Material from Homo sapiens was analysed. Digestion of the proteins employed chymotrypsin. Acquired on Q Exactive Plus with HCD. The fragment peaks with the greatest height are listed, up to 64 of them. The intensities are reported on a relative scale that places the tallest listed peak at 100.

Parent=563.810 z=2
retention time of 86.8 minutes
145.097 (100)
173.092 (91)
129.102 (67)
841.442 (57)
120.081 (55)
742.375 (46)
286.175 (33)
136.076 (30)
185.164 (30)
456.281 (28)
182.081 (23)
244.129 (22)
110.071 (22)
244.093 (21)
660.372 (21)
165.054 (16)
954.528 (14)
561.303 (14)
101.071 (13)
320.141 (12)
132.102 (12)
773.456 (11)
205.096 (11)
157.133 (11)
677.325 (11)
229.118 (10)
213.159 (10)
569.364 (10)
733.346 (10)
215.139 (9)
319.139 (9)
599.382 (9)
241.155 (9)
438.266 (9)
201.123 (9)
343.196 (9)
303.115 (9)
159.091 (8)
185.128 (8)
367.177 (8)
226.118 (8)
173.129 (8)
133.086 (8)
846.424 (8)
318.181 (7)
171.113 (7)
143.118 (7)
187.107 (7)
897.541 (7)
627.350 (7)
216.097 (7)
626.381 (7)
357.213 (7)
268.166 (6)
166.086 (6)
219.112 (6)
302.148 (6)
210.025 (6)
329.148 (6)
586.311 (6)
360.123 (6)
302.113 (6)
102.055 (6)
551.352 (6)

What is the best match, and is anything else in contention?
TAIVDKIGFY
Conf.: 99%

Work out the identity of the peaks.
120.081 -> immonium F, 136.076 -> immonium Y, 143.118 -> internal-IG-CO, 145.097 -> a2, 157.133 -> internal-AI-CO, 171.113 -> internal-IG, 173.092 -> b2, 182.081 -> y1, 185.128 -> internal-AI, 185.164 -> internal-IV-CO, 205.096 -> internal-GF, 213.159 -> internal-IV, 244.129 -> internal-DK, 268.166 -> b3-H2O, 286.175 -> b3, 318.181 -> internal-IGF, 329.148 -> y2, 343.196 -> internal-VDK, 357.213 -> internal-DKI, 456.281 -> internal-IVDK, 627.350 -> y5, 742.375 -> y6, 841.442 -> y7, 954.528 -> y8

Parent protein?
Importin-7 (IPO7, O95373), residues 127 to 136.

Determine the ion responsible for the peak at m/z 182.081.
What appears at m/z 182.081 is y1, namely the last residue (Y), charge 1+.